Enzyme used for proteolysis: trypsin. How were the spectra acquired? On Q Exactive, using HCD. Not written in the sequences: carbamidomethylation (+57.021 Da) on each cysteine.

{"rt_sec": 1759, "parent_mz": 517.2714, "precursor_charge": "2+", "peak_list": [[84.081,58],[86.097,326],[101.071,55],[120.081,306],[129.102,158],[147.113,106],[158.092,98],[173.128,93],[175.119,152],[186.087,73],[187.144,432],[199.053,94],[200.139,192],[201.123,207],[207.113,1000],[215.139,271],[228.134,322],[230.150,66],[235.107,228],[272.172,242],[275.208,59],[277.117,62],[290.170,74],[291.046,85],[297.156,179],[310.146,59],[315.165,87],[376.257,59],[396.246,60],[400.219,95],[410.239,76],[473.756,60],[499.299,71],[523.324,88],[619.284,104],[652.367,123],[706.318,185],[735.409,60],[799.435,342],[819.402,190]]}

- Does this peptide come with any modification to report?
  No, none.

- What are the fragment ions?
  147.113 y1; 275.208 y2; 376.257 y3; 523.324 y4; 652.367 y5; 799.435 y6; 400.219 y6^2; 473.756 y7^2; 235.107 b2; 129.102 y1-H2O; 207.113 a2; 84.081 imm K-NH3; 120.081 imm F

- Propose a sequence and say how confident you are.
  SFFEFTKK (0.99)

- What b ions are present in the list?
  b2.

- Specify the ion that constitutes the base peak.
  The ion a2 gives the peak at m/z 207.113; it corresponds to the first 2 residues (SF), charge 1+, minus CO.